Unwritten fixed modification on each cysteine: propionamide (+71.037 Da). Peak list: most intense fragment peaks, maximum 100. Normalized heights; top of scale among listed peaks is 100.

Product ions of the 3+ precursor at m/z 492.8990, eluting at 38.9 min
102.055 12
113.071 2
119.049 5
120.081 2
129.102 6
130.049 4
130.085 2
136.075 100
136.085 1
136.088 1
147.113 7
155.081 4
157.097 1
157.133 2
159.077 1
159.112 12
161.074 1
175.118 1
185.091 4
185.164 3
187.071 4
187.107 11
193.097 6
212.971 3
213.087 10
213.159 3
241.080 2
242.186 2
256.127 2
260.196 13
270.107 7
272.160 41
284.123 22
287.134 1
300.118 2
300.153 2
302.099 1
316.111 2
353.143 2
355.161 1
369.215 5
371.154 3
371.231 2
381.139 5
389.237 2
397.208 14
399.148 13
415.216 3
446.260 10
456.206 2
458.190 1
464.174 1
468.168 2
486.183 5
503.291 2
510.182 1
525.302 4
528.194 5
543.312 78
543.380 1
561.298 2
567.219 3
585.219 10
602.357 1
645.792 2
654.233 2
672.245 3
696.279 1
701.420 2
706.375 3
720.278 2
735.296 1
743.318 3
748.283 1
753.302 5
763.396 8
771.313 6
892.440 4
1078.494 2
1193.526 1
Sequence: VSPDGEEGYPGELK, probability 0.99
Molecular formula: C64H97N15O25; Monoisotopic mass: 1475.6780 Da; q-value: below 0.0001; Protein match: Galactose mutarotase (GALM, Q5EA79); Organism: Bos taurus; Precursor neutral mass: 1475.675 Da
Peak annotations: 147.113 y1; 260.196 y2; 389.237 y3; 446.260 y4; 543.312 y5; 272.160 y5²⁺; 706.375 y6; 763.396 y7; 892.440 y8; 1078.494 y10; 1193.526 y11; 645.792 y12²⁺; 187.107 b2; 456.206 b5; 771.313 b8; 129.102 y1-H2O; 130.085 y1-NH3; 242.186 y2-H2O; 371.231 y3-H2O; 525.302 y5-H2O; 696.279 b7-H2O; 753.302 b8-H2O; 159.112 a2; 743.318 a8; 155.081 int(PG); 157.097 int(SP-CO); 159.077 int(GE-CO); 185.091 int(SP); 187.071 int(GE); 213.087 int(PD); 270.107 int(PDG); 284.123 int(PGE); 300.118 int(SPD); 300.153 int(GEL); 302.099 int(DGE); 316.111 int(GEE); 397.208 int(PGEL); 399.148 int(PDGE); 528.194 int(PDGEE); 102.055 immonium E; 136.075 immonium Y

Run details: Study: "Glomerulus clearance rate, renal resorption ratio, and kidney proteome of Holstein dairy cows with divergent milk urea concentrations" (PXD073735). The sample analysed here came from Bos taurus. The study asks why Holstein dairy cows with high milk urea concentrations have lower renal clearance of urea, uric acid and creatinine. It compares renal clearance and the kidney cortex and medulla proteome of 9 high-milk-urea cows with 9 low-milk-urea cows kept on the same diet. Sample details: strain: German Holstein; material: kidney cortex and medulla; medium: total mixed ration, 15% crude protein. enzyme=trypsin. Run on Q Exactive HF.